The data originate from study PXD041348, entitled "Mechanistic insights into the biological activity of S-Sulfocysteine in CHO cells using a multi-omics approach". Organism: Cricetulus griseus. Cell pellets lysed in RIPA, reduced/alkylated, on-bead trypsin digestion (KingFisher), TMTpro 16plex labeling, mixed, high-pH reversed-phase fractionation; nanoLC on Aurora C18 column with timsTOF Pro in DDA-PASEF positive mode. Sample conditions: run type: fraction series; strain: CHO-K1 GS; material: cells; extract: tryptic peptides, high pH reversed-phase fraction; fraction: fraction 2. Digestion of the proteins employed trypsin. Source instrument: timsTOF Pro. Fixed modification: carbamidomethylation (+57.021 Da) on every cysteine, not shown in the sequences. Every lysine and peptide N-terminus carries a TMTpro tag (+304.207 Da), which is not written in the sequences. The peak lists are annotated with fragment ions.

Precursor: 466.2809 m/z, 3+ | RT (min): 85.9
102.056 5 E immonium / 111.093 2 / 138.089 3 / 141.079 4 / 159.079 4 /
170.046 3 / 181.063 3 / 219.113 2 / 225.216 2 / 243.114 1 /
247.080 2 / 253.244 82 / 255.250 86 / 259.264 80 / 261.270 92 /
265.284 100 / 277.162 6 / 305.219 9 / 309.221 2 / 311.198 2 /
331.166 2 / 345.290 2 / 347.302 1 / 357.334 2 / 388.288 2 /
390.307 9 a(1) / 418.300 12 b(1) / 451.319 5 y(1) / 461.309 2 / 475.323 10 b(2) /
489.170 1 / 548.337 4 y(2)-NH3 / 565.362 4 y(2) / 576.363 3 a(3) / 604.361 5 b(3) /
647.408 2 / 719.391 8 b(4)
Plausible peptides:
* LGEDLNK: 90%
Formula: C49[13C]14H107N11[15N]4O19
Monoisotopic mass: 1395.8219 Da
Intensity explained: 12%
Observed mass: 1395.821 Da